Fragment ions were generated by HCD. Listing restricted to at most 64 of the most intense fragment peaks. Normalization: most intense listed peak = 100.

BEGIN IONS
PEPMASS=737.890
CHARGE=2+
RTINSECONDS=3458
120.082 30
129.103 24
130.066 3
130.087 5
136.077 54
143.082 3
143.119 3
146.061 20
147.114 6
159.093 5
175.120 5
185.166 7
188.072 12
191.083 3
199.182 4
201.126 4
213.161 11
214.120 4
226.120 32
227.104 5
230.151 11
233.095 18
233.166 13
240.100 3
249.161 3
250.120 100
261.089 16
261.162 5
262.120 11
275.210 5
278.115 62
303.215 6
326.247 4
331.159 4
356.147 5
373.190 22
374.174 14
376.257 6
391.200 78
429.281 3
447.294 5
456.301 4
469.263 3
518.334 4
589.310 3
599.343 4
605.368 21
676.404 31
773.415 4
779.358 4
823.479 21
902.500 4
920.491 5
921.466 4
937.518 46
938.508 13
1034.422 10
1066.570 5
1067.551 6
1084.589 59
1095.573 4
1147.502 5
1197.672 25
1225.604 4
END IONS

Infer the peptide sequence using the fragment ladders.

The precursor appears at m/z 737.890 with charge 2+; its neutral mass is 1473.765 Da.

y series, C-terminal residue first, counted from water plus a proton (19.018):
y1 147.114: +128.096 = K
y2 275.210: +128.096 = K
y3 376.257: +101.047 = T
y4 447.294: +71.037 = A
y5 518.334: +71.040 = A
y6 605.368: +87.034 = S
y7 676.404: +71.036 = A
y8 823.479: +147.075 = F
y9 937.518: +114.039 = N
y10 1084.589: +147.071 = F
y11 1197.672: +113.083 = L/I
From the end of the y ladder to the whole peptide (MH+): 277.10 = a gap that could be N + Y

Stepping through the b ions from the N-terminus, beginning from a proton (1.007):
b2 278.115: +277.108 = a gap that could be N + Y
b3 391.200: +113.085 = L/I

Putting the steps together: <gap 277.108>LFNFASAATKK. This is not a full sequence. Mass does not tell L from I, so L stands for either.

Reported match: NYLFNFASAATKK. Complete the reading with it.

NY accounts for the 277.108 gap (calc. 277.106).
Total: 1473.762 Da calculated, 1473.765 Da from the precursor.

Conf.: very high, 99%
Explained peaks:
  147.114 y1 +K
  275.210 y2 +K
  376.257 y3 +T
  447.294 y4 +A
  518.334 y5 +A
  605.368 y6 +S
  676.404 y7 +A
  823.479 y8 +F
  937.518 y9 +N
  469.263 y9(2+)
  1084.589 y10 +F
  1197.672 y11 +L
  599.343 y11(2+)
  278.115 b2 +NY
  391.200 b3 +L
  129.103 y1-H2O
  130.087 y1-NH3
  429.281 y4-H2O
  920.491 y9-NH3
  1066.570 y10-H2O
  1067.551 y10-NH3
  261.089 b2-NH3
  373.190 b3-H2O
  374.174 b3-NH3
  250.120 a2
  143.082 AA internal
  230.151 TK internal
  233.166 LF-CO internal
  261.162 LF internal
  262.120 FN internal
  120.082 immonium F
  136.077 immonium Y